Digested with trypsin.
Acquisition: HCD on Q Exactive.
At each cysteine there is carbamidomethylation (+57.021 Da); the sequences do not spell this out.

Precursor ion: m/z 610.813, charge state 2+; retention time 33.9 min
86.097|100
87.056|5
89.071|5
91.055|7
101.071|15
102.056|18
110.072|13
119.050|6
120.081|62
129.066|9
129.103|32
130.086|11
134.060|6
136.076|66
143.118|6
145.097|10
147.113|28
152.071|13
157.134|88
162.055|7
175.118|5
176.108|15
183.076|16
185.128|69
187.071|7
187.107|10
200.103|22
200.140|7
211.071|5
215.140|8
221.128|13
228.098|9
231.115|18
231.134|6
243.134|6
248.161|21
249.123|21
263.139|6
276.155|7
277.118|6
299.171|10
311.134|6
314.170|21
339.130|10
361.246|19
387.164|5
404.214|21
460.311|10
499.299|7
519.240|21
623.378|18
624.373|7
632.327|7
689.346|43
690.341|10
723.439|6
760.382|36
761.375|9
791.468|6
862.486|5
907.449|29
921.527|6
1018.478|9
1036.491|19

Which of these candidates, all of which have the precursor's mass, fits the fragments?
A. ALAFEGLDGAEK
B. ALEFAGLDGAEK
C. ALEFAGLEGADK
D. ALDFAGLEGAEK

It is B, ALEFAGLDGAEK. Matches (b and y ions) = 8 for A, 11 for B, 9 for C and 5 for D.

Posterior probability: 99%
Annotated peaks: 86.097: L/I immonium, 157.134: a2, 185.128: b2, 120.081: F immonium, 689.346: y7, 760.382: y8, 129.103: y1-H2O, 907.449: y9, 147.113: y1, 314.170: b3, 249.123: internal EF-CO, 404.214: y4, 519.240: y5, 1036.491: y10, 102.056: E immonium, 101.071: internal AG-CO, 130.086: y1-NH3, 1018.478: y10-H2O, 129.066: internal AG, 215.140: internal LE-CO, 276.155: y2, 632.327: y6, 277.118: internal EF, 243.134: internal LE